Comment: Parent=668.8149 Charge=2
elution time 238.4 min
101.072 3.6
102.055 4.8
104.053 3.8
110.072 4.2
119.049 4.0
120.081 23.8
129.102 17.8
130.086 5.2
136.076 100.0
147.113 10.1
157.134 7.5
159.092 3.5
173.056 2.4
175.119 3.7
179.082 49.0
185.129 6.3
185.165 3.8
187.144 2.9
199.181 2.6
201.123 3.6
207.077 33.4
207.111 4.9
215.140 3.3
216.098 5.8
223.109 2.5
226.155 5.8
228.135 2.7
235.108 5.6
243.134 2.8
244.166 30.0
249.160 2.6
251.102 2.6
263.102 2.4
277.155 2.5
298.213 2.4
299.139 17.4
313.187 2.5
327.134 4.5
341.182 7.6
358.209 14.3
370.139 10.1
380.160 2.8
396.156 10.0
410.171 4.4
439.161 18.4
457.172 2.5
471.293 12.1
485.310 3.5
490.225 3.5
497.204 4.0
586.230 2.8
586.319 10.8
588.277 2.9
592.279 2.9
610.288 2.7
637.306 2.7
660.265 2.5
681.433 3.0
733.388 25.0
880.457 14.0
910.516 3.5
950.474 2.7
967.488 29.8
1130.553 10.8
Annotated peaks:
ion	m/z
y1 +K	147.113
y2 +P	244.166
y3 +N	358.209
y4 +L	471.293
y5 +D	586.319
y6 +F	733.388
y7 +F	880.457
y8 +S	967.488
y9 +Y	1130.553
b1 +[Carbamyl]-Y	207.077
b2 +Y	370.139
b3 +S	457.172
y1-18	129.102
y1-17	130.086
y2-18	226.155
y3-17	341.182
b3-18	439.161
b4-18	586.230
a1	179.082
int. SF-28	207.111
int. YS-28	223.109
int. LN	228.135
int. SF	235.108
int. YS	251.102
int. FD	263.102
int. FFD	410.171
int. SFFD	497.204
imm F	120.081
imm Y	136.076
Assignment: [Carbamyl]-YYSFFDLNPK (confident)
Elemental formula: C65H85N13O18
Monoisotopic mass: 1335.6136 Da
Precursor mass error: +1.3 ppm
Share of listed intensity explained: 76%
Precursor neutral mass: 1335.615 Da
Order not shown by the fragments: none

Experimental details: The sample was sourced from Homo sapiens. Experimental condition: material: cell line; strain: SNU119. Cleavage enzyme: trypsin. Acquired with HCD fragmentation.